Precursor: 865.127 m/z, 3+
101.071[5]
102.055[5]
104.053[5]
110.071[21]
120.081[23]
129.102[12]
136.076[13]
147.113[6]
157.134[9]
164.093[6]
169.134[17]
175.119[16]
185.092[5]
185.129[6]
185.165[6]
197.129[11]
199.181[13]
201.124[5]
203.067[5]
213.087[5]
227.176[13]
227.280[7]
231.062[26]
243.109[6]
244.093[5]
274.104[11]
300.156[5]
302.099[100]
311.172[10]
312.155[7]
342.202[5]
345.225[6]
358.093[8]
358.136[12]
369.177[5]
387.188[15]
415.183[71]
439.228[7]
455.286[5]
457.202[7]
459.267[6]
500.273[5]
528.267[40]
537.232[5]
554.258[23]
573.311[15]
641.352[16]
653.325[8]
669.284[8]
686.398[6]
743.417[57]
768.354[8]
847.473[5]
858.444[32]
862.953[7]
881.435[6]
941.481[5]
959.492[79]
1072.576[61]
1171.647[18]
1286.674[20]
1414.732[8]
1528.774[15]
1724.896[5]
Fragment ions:
* 101.071 = imm Q
* 157.134 = AI-CO internal
* 169.134 = PV-CO internal
* 175.119 = y1
* 185.092 = DP-CO internal
* 185.129 = AI internal
* 197.129 = PV internal
* 199.181 = II-CO internal
* 203.067 = a2
* 213.087 = DP internal
* 227.176 = II internal
* 231.062 = b2
* 243.109 = NQ internal
* 244.093 = QD internal
* 274.104 = a3
* 300.156 = DAI internal
* 302.099 = b3
* 311.172 = PVN internal
* 312.155 = DPV internal
* 342.202 = ILD internal
* 345.225 = y3
* 358.136 = NQD internal
* 387.188 = a4
* 415.183 = b4
* 439.228 = PVNQ internal
* 455.286 = IILD internal
* 457.202 = VNQD internal
* 459.267 = y4
* 500.273 = a5
* 528.267 = b5
* 554.258 = PVNQD internal
* 573.311 = y5
* 641.352 = b6
* 653.325 = PVNQDV internal
* 686.398 = y6
* 743.417 = y7
* 858.444 = y8
* 862.953 = y16++
* 941.481 = y9-H2O
* 959.492 = y9
* 1072.576 = y10
* 1171.647 = y11
* 1286.674 = y12
* 1414.732 = y13
* 1528.774 = y14
* 1724.896 = y16
Best hit: DDAIIILDPVNQDVITDGLNNGIR
Assignment confidence: fairly high, 90%
Competing matches: nothing close
Mods: none
Monoisotopic mass: 2592.3395 Da
Order not shown by the fragments: L7-D8, P9-V10, G22-I23

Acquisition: For digestion, trypsin was used. Fragmentation technique: HCD.